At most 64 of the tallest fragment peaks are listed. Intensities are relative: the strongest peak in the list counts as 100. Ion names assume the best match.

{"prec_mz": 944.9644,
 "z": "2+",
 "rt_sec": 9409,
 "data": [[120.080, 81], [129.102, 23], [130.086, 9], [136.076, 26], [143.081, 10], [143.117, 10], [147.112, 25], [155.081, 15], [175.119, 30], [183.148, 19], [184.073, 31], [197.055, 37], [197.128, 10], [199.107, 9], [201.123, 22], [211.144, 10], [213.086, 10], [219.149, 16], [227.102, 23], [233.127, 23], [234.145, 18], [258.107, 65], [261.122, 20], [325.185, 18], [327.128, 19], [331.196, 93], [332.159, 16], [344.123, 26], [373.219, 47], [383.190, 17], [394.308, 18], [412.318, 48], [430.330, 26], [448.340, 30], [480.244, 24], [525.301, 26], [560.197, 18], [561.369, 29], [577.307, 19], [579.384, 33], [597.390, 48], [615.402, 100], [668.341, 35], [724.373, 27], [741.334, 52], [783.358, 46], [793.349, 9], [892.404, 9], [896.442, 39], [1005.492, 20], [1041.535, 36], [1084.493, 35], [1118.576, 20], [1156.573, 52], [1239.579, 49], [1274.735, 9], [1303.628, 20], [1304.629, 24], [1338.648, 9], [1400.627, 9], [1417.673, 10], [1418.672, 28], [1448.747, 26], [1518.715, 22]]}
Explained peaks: 120.080 [Imm-F], 143.081 [b2], 175.119 [y1], 258.107 [b3], 373.219 [y3], 577.307 [y5], 724.373 [y6], 1041.535 [y9], 1156.573 [y10], 1303.628 [y11], 1304.629 [y11 isotope], 1417.673 [y12], 1518.715 [y13]
Leading candidate: AADLTNFDGFLFGFPTR - almost certain, 99%
Calculated mass: 1887.9155 Da
Precursor error: -0.7 ppm
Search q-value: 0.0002
Taxon: Chlorella vulgaris
Order not fixed by the main ion series: G9-L11, G13-F14, P15-T16

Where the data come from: Sample organism: Chlorella vulgaris. Protease for the digest: trypsin. The instrument in this experiment was Q Exactive; ions were fragmented by HCD.